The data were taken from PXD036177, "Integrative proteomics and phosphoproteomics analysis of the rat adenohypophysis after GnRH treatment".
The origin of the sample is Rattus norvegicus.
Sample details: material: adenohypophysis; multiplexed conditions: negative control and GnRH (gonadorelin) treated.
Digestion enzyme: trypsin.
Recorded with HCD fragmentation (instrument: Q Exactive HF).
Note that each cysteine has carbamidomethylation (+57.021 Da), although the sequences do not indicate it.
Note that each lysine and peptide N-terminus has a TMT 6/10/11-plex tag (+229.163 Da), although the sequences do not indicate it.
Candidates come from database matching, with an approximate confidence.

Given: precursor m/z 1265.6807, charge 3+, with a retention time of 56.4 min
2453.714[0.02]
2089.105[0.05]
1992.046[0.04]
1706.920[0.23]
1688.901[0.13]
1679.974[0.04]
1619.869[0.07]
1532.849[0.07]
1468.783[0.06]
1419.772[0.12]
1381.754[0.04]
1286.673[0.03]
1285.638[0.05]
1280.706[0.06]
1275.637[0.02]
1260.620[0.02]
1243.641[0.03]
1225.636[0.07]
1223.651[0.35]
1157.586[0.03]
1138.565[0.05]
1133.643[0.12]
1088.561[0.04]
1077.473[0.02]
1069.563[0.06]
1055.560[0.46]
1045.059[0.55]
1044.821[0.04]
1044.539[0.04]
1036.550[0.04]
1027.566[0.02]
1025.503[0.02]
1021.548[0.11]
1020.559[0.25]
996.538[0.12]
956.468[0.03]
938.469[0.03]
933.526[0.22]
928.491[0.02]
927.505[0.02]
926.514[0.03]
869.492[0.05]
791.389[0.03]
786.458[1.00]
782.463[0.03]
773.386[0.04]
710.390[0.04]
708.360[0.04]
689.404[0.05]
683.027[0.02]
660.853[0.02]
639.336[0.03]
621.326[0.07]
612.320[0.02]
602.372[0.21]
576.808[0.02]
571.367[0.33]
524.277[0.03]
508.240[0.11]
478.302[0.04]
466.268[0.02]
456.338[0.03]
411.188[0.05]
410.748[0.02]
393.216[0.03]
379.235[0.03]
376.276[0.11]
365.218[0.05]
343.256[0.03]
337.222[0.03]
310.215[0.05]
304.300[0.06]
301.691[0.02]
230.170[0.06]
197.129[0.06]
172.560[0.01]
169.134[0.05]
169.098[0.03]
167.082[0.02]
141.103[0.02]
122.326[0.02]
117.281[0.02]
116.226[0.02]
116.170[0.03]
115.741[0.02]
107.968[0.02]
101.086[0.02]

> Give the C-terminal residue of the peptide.
Lysine (K)

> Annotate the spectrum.
y1: 376.276
y3: 602.372
y3++: 301.691
y4: 689.404
y5: 786.458
y6: 933.526
y7: 1020.559
y8: 1133.643
y9: 1280.706
y10: 1381.754
y11: 1468.783
y16: 1992.046
y16++: 996.538
y17: 2089.105
y17++: 1045.059
b1: 343.256
b2: 456.338
b3: 571.367
b5: 782.463
b6: 869.492
b7: 926.514
b8: 1055.560
b10: 1223.651
b12: 1419.772
b13: 1532.849
b15: 1706.920
y17-NH3++: 1036.550
b15-H2O: 1688.901
a8: 1027.566
internal PA-CO: 141.103
internal PA: 169.098
internal PV-CO: 169.134
internal PV: 197.129
internal PVL: 310.215
internal PAPV: 365.218
internal PPPT: 393.216
internal PPTD: 411.188
internal PAPVL: 478.302
internal PPPTD: 508.240
internal PPPTDL: 621.326
cleaved tag: 230.170

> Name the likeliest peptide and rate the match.
ILDPNSGEPAPVLSSPPPTDLSTFLSFPSPEK
ID confidence: firm, 99%

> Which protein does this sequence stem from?
Ran GTPase-activating protein 1 (Rangap1, A0A0G2K5R3), residues 461 to 492.

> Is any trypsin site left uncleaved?
Count: 0.

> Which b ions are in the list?
b1, b2, b3, b5, b6, b7, b8, b10, b12, b13 and b15.